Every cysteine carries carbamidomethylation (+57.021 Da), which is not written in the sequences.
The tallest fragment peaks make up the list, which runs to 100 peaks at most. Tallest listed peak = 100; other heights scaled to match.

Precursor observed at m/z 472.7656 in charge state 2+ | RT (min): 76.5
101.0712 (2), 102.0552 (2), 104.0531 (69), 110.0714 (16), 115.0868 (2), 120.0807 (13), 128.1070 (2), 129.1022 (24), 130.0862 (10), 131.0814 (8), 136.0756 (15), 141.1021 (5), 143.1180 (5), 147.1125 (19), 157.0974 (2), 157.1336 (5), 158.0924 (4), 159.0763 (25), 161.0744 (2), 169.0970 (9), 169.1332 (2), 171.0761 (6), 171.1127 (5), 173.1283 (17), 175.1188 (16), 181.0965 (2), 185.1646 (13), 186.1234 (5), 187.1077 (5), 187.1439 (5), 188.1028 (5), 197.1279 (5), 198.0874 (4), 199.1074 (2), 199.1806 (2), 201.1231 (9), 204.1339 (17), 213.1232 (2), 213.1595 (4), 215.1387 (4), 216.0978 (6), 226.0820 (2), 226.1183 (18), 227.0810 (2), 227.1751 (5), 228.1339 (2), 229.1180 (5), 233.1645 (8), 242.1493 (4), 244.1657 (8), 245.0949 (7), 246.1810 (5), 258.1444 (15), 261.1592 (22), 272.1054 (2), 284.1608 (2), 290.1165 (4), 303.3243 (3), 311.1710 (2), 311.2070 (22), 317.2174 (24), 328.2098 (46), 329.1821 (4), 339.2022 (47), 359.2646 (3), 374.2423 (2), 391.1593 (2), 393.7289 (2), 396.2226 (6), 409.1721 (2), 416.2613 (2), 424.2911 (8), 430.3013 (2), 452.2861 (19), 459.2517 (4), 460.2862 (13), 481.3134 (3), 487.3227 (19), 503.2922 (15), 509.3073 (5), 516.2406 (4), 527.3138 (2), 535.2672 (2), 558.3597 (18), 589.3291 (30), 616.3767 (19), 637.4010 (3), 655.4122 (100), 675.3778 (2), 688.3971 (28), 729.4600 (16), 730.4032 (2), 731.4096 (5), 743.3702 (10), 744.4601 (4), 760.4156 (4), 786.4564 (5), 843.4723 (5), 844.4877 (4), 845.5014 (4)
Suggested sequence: TGMPAGIIGK
Estimated probability: 99%
Lower-ranked matches: none
PTMs: none
Monoisotopic mass: 943.5161 Da
Intensity explained: 51%
Backbone bonds with an ion: 9 of 9
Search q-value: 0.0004
Observed mass: 943.517 Da
Assignments:
655.4122 y7
104.0531 imm M
339.2022 internal-PAGI
328.2098 y7^2
159.0763 b2
317.2174 y3
129.1022 y1-18
452.2861 internal-PAGII
147.1125 y1
487.3227 y5
558.3597 y6
226.1183 internal-PAG
204.1339 y2
130.0862 y1-17
244.1657 y5^2
131.0814 a2
186.1234 y2-18
509.3073 internal-PAGIIG
786.4564 y8
843.4723 y9
187.1077 y2-17
242.1493 internal-AGI
290.1165 b3
430.3013 y4
272.1054 b3-18
393.7289 y8^2

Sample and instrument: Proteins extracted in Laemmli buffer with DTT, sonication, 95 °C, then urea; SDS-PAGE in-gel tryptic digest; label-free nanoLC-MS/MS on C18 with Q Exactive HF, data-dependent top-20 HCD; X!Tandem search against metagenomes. Sample conditions: organism: microbial mat metagenome (Epsilon- and Gammaproteobacteria); material: filamentous microbial biofilm; setting: shallow-water marine gas vent, about 3 m depth; extract: total protein, Laemmli buffer and urea, in-gel trypsin digest; method: label-free nanoLC-MS/MS, C18, Q Exactive HF, data-dependent acquisition. Peptides were generated by digestion with trypsin.